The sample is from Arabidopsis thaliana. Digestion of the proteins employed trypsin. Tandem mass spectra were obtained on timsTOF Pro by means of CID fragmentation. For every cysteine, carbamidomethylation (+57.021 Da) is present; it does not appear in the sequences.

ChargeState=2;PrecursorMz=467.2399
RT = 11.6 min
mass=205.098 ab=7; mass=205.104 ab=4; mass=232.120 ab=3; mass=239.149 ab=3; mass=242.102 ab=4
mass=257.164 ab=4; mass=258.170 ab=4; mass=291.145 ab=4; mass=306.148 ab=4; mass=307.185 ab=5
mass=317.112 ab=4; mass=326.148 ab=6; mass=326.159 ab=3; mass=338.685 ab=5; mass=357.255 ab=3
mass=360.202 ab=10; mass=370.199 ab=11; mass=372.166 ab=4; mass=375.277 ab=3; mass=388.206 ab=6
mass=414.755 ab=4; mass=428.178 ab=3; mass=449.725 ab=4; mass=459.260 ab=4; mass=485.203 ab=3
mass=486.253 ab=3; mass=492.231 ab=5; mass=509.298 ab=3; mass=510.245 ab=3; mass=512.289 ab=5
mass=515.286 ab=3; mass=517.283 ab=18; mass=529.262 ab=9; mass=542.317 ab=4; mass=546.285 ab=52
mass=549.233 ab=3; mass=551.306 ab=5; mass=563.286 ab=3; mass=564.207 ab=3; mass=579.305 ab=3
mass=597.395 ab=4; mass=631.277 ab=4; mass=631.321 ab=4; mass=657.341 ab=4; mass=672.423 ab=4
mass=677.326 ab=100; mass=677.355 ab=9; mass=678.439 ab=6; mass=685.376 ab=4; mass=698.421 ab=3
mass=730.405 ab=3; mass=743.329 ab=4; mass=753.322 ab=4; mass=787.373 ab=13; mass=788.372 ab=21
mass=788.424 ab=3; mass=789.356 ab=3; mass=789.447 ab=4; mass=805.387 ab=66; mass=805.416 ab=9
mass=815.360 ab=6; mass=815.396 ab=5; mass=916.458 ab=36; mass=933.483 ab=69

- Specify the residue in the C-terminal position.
  Arginine, R.

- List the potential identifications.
  KQMWQGR
Assignment confidence: good, 85%
Alternative assignments: anything else [speculative, 15%]

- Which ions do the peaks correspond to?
  257.164 b(2), 360.202 y(3), 370.199 b(3)-H2O, 388.206 b(3), 529.262 y(4)-NH3, 546.285 y(4), 677.326 y(5), 805.387 y(6), 933.483 p

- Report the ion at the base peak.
  The peak at m/z 677.326 belongs to y(5), i.e. the last 5 residues (MWQGR), charge 1+.

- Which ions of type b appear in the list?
  b2 and b3.

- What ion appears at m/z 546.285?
  The ion at m/z 546.285 is y(4), corresponding to the last 4 residues (WQGR), charge 1+.